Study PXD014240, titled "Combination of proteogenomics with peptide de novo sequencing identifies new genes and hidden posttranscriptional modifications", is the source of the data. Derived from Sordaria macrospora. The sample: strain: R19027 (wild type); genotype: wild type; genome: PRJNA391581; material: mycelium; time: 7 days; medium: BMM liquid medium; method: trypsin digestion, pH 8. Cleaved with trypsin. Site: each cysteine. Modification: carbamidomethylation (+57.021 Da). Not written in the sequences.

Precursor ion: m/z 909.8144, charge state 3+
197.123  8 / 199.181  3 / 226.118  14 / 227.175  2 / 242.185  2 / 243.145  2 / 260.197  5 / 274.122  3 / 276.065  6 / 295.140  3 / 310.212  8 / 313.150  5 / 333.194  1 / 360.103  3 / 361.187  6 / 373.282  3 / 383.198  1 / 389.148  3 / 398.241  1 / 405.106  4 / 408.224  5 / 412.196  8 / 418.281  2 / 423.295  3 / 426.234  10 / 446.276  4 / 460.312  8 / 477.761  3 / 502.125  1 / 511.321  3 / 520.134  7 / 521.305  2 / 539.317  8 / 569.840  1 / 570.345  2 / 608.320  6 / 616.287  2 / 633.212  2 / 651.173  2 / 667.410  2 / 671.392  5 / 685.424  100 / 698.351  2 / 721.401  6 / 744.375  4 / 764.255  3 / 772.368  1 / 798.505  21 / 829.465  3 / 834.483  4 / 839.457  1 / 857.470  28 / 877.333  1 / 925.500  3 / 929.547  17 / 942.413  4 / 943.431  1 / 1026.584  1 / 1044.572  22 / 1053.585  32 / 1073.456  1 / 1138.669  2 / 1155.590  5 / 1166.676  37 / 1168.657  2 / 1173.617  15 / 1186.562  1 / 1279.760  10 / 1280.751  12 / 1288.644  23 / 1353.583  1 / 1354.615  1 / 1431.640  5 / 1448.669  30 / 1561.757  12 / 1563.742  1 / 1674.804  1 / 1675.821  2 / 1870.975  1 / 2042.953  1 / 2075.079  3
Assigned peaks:
m/z 260.197: y2 +IK
m/z 373.282: y3 +L
m/z 460.312: y4 +S
m/z 685.424: y6 +PQ
m/z 798.505: y7 +L
m/z 929.547: y8 +M
m/z 1044.572: y9 +D
m/z 1173.617: y10 +E
m/z 1288.644: y11 +D
m/z 1448.669: y12 +C
m/z 1561.757: y13 +I
m/z 1870.975: y16 +PVI
m/z 242.185: b2 +LK
m/z 446.276: b4 +GF
m/z 671.392: b6 +PQ
m/z 857.470: b7 +W
m/z 477.761: b8++ +P
m/z 1053.585: b9 +V
m/z 1166.676: b10 +I
m/z 1279.760: b11 +I
m/z 667.410: y6-H2O
m/z 1155.590: y10-H2O
m/z 1431.640: y12-NH3
m/z 772.368: y13-H2O++
m/z 839.457: b7-H2O
m/z 418.281: a4
m/z 1138.669: a10
m/z 199.181: internal-II-CO
m/z 226.118: internal-PQ
m/z 227.175: internal-II
m/z 274.122: internal-IC
m/z 276.065: internal-CD
m/z 295.140: internal-PQS-H2O
m/z 310.212: internal-PVI
m/z 313.150: internal-PQS
m/z 333.194: internal-KGF
m/z 360.103: internal-DED
m/z 389.148: internal-ICD
m/z 405.106: internal-CDE
m/z 412.196: internal-PQW
m/z 423.295: internal-PVII
m/z 426.234: internal-LPQS
m/z 520.134: internal-CDED
m/z 539.317: internal-PQSLI
m/z 608.320: internal-PQWPV
m/z 698.351: internal-PVIICD
m/z 721.401: internal-PQWPVI
Shortlist: {"LKGFPQWPVIICDEDMLPQSLIK": 0.99}
Modifications: only the fixed ones; Chemical formula: C126H199N29O34S2; Calculated mass: 2726.4176 Da; Matched intensity: 85%; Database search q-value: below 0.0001; Protein match: PWWP domain-containing protein (SMACR_04341, A0A8S9A1I4); Stretches of unproven order: L1-K2, G3-F4, P5-Q6, P18-Q19, I22-K23